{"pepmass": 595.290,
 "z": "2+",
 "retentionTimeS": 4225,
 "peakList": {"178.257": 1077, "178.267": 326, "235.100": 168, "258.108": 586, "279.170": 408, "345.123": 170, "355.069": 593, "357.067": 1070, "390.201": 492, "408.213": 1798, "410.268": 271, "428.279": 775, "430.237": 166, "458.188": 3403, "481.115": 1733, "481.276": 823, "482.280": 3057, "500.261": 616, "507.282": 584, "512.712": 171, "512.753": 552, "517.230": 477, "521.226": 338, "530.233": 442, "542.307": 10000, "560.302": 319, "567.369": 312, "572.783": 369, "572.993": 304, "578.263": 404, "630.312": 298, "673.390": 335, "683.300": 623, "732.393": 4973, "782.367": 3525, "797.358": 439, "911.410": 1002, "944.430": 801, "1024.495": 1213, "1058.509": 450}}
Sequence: AEEQPQVELF
Reliability: 99%
Runners-up: none
Modifications: none
Chemical formula: C53H80N12O19
Share of listed intensity explained: 40%
Bonds covered: 5 of 9
Interpreted peaks: 732.39 (y6), 782.37 (b7), 458.19 (b4), 408.21 (y3), 1024.50 (b9), 911.41 (b8), 683.30 (b6), 507.28 (y4), 390.20 (y3-H2O), 279.17 (y2)

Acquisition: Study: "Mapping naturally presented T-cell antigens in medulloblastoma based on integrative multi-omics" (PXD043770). The sample under study is from Homo sapiens. Sample conditions: material: brain tumor tissue; clinical group: medulloblastoma; extract: HLA class I immunoprecipitation (W6/32). There was no protease digestion in this experiment. Peptides were fragmented with CID and the spectra were recorded on Orbitrap Fusion Lumos.